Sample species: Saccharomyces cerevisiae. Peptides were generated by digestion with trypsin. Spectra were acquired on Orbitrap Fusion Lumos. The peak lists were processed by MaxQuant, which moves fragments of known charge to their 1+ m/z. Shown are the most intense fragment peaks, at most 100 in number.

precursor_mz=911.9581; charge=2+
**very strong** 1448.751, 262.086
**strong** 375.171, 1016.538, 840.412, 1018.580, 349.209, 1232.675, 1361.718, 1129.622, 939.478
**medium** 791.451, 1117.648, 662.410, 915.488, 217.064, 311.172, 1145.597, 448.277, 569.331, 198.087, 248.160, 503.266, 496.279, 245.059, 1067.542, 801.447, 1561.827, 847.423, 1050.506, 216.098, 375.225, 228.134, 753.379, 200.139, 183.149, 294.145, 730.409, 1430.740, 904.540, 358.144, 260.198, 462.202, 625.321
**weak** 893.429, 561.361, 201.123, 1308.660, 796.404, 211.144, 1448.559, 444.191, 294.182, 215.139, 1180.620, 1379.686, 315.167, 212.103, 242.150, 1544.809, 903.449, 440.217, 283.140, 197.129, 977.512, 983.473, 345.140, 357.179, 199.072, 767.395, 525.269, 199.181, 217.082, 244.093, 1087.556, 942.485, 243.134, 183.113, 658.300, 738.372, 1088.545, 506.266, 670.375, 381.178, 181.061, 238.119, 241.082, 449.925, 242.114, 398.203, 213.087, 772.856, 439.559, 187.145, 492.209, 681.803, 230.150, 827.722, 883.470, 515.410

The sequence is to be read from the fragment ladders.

The precursor at m/z 911.9581, charge 2+, has a neutral mass of 1821.902 Da.

y-ion ladder, read starting at the C-terminus, from H2O plus a proton (19.018):
y2 248.160: +229.142 = a gap, perhaps K + T
y3 349.209: +101.049 = T
y4 448.277: +99.068 = V
y5 561.361: +113.084 = L/I
y6 662.410: +101.049 = T
y7 791.451: +129.041 = E
y8 904.540: +113.089 = L/I
y9 1018.580: +114.040 = N
y10 1117.648: +99.068 = V
y11 1232.675: +115.027 = D
y12 1361.718: +129.043 = E
y13 1448.751: +87.033 = S
y14 1561.827: +113.076 = L/I
Intact peptide (MH+) less the final y ion: 261.08 = a gap, perhaps M(+15.99) + N

Start at 1.007 (a proton) and follow the b series from the N-terminus:
b2 262.086: +261.079 = a gap, perhaps M(+15.99) + N
b3 375.171: +113.085 = L/I
b4 462.202: +87.031 = S

Reading, N- to C-terminus: [gap 261.079]LSEDVNLETLVT[gap 229.142] (unresolved stretches are given as masses). L stands for leucine or isoleucine, which have the same mass.

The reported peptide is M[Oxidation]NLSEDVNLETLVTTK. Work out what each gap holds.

261.079: M[Oxidation]N, 261.078 by calculation
229.142: TK, 229.143 by calculation
Calculated mass 1821.903 Da; observed 1821.902 Da.

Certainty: 99%
Assigned peaks:
248.160: y2
349.209: y3
448.277: y4
561.361: y5
662.410: y6
791.451: y7
904.540: y8
1018.580: y9
1117.648: y10
1232.675: y11
1361.718: y12
1448.751: y13
1561.827: y14
262.086: b2
375.171: b3
462.202: b4
230.150: y2-18
1430.740: y13-18
1544.809: y14-17
198.087: b2-64
245.059: b2-17
311.172: b3-64
358.144: b3-17
398.203: b4-64
444.191: b4-18
903.449: prec-17(2+)
183.113: int(LS-18)
187.145: int(TL-28)
197.129: int(TL-18)
199.072: int(SE-18)
200.139: int(NL-28)
201.123: int(LS)
215.139: int(TL)
217.082: int(SE)
228.134: int(NL)
243.134: int(LE)
315.167: int(NLS)
357.179: int(NLE)